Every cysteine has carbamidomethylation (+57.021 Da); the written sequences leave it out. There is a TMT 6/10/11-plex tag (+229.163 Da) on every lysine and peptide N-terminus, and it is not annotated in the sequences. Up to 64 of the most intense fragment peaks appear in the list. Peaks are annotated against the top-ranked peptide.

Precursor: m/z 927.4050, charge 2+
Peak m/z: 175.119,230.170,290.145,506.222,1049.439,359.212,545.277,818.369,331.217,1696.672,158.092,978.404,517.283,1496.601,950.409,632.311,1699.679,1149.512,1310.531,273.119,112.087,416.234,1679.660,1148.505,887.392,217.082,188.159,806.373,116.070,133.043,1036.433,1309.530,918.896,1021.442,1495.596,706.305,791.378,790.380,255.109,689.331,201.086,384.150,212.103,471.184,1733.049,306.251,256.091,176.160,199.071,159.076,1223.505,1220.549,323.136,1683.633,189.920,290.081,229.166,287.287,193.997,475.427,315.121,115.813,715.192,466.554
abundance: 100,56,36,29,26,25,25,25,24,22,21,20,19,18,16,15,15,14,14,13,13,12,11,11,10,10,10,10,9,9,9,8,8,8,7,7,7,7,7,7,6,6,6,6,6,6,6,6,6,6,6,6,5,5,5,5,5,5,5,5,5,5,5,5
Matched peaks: immonium R-NH3 (112.09) | immonium C(cam) (133.04) | y(1)-NH3 (158.09) | y(1) (175.12) | internal-ES-H2O (199.07) | internal-AE (201.09) | internal-ES (217.08) | whole tag (230.17) | y(2)-NH3 (273.12) | internal-EC (290.08) | y(2) (290.15) | a(1) (331.22) | b(1) (359.21) | b(2) (416.23) | y(4) (506.22) | a(3) (517.28) | b(3) (545.28) | b(4) (632.31) | b(5) (689.33) | y(6) (706.31) | a(6) (790.38) | a(6) iso1 (791.38) | b(6) (818.37) | precursor-NH3 2+ (918.90) | a(7) (950.41) | b(7) (978.40) | a(8) (1021.44) | y(9) (1036.43) | b(8) (1049.44) | b(9) (1148.51) | b(9) iso1 (1149.51) | y(12) (1309.53) | y(14) (1495.60)
Peptide call: EGESGECAVAESEDR
Estimated confidence: 99%
Mods: only the fixed ones; Elemental formula: C69[13C]4H117N20[15N]O33S; Monoisotopic mass: 1852.7948 Da; Error: +0.4 ppm; Share of listed intensity explained: 72%; Bonds covered: 12 of 14; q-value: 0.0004; Precursor neutral mass: 1852.795 Da; Order not shown by the fragments: A10-E11, S12-E13

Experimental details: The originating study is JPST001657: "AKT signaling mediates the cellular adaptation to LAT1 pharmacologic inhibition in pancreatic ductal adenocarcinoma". Species of origin: Homo sapiens. Conditions of this sample: strain: MIA PaCa-2; material: cells. The protease used was trypsin. The experiment used Q Exactive as its mass spectrometer.